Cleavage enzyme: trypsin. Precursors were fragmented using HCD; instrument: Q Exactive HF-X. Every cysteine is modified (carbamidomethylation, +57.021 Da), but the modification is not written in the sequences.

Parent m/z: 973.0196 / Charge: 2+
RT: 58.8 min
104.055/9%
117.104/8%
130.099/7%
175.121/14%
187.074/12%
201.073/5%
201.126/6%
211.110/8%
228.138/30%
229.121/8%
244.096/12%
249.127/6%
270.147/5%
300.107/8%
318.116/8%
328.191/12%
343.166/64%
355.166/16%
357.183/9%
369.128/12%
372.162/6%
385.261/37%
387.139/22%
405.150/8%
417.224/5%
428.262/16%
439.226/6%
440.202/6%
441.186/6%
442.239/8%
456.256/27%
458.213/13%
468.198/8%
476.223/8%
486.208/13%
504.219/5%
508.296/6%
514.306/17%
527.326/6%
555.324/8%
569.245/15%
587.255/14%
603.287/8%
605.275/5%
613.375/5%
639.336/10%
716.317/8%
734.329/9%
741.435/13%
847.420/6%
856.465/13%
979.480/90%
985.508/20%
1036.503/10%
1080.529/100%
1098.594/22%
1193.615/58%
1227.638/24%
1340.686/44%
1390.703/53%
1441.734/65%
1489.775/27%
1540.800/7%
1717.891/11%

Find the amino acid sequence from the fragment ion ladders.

Since the precursor at m/z 973.0196 has charge 2+, its neutral mass is 1944.025 Da.

The y ions, taken from the C-terminus, build up from water plus a proton (19.018):
y1 175.121: +156.103 = R
y3 385.261: +210.140 = possibly L/I + P
y4 514.306: +129.045 = E
y5 613.375: +99.069 = V
y6 741.435: +128.060 = Q
y7 856.465: +115.030 = D
y8 985.508: +129.043 = E
y9 1098.594: +113.086 = L/I
y10 1227.638: +129.044 = E
y11 1390.703: +163.065 = Y
y12 1489.775: +99.072 = V
y14 1717.891: +228.116 = possibly D + L/I, or E + V
Subtracting the last y ion from MH+: 227.14 = possibly A + R, or L/I + N, or Q + V

The b series is read from the N-terminus and starts from a proton (1.007):
b2 228.138: +227.131 = possibly A + R, or L/I + N, or Q + V
b3 343.166: +115.028 = D
b4 456.256: +113.090 = L/I
b5 555.324: +99.068 = V

Combined: {227.131}DLVYELEDQVE{210.140}R. These steps give only the mass of each gap. L is written for L/I.

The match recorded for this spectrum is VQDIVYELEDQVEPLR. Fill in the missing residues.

VQ weighs 227.127, for the gap of 227.131.
PL weighs 210.137, for the gap of 210.140.
The whole peptide comes to 1943.984 Da, against 1944.025 measured.

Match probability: 0.90
Fragment annotation:
| m/z | ion |
|---|---|
| 175.121 | y1 +R |
| 385.261 | y3 +PL |
| 514.306 | y4 +E |
| 613.375 | y5 +V |
| 741.435 | y6 +Q |
| 856.465 | y7 +D |
| 985.508 | y8 +E |
| 1098.594 | y9 +L |
| 1227.638 | y10 +E |
| 1390.703 | y11 +Y |
| 1489.775 | y12 +V |
| 1717.891 | y14 +DI |
| 228.138 | b2 +VQ |
| 343.166 | b3 +D |
| 456.256 | b4 +I |
| 555.324 | b5 +V |
| 211.110 | b2-NH3 |
| 439.226 | b4-NH3 |
| 527.326 | a5 |
| 328.191 | DIV internal |
| 357.183 | QDI internal |